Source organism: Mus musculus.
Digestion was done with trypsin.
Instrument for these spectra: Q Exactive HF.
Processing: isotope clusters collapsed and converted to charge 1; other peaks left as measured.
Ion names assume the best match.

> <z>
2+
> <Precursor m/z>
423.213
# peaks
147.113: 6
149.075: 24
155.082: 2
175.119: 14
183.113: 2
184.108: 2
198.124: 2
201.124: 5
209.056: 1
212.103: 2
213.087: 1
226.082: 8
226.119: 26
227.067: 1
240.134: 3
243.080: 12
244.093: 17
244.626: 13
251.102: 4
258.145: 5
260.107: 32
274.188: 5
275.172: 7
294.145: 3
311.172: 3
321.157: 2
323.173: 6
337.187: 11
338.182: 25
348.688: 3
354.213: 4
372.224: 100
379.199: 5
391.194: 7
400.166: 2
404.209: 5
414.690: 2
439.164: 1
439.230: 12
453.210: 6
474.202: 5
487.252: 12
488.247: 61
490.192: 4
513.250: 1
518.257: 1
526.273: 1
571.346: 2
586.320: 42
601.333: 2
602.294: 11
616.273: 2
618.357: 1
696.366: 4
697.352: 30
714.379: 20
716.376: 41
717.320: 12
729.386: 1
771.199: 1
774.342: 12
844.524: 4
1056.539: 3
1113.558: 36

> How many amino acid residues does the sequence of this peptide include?
Residue count: 7.

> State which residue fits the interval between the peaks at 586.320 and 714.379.
Delta = 128.059; match: glutamine (Q) (residue mass 128.059).

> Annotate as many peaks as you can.
| m/z | ion |
|---|---|
| 147.113 | y1 |
| 243.080 | b2-NH3 |
| 258.145 | y2-NH3 |
| 260.107 | b2 |
| 275.172 | y2 |
| 348.688 | y6-H2O++ |
| 354.213 | y3-H2O |
| 372.224 | y3 |
| 474.202 | b4 |
| 487.252 | y4 |
| 586.320 | y5 |
| 696.366 | y6-H2O |
| 697.352 | y6-NH3 |
| 714.379 | y6 |

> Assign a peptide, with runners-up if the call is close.
MQVDPQK
Probability: 0.99